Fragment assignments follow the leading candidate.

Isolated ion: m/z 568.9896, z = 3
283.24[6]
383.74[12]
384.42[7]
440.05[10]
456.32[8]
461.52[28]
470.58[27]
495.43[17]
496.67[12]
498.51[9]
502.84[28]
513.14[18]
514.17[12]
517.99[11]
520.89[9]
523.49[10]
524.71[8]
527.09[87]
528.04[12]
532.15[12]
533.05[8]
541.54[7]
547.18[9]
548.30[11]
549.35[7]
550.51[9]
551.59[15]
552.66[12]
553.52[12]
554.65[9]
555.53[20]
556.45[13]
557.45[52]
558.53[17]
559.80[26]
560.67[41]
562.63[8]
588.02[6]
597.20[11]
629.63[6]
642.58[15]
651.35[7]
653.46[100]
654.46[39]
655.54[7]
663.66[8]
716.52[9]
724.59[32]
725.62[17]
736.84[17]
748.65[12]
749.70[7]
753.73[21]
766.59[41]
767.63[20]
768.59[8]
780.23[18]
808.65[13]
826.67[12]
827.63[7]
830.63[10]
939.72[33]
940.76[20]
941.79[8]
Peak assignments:
495.43  y4
653.46  y6 +SA
766.59  y7 +L
555.53  b5
642.58  b6 +S
826.67  b8 +PS
939.72  b9 +I
470.58  b9++
527.09  b10++ +L
736.84  b14++
808.65  b8-H2O
517.99  b10-H2O++
597.20  b12-H2O++
780.23  b15++ or y15-H2O++
654.46  y6 iso1
767.63  y7 iso1
827.63  b8 iso1
940.76  b9 iso1
Proposed peptide: KDVIVSPSILSANFSK
Posterior probability: 0.99
Chemical formula: C77H129N19O24
Precursor error: +0.7 ppm
From protein: ribulose-phosphate 3-epimerase (SELMODRAFT_154018, D8S0X1)
Protein's organism: Selaginella moellendorffii
Order not shown by the fragments: K1-V5, P7-S8, S11-A12, N13-F14, S15-K16

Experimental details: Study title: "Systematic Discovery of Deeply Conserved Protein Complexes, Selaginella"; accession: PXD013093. Sample: Selaginella moellendorffii. Digested with trypsin. The mass spectrometer was Orbitrap Fusion Lumos. Fragments were measured at unit resolution, so match them within 0.5 m/z.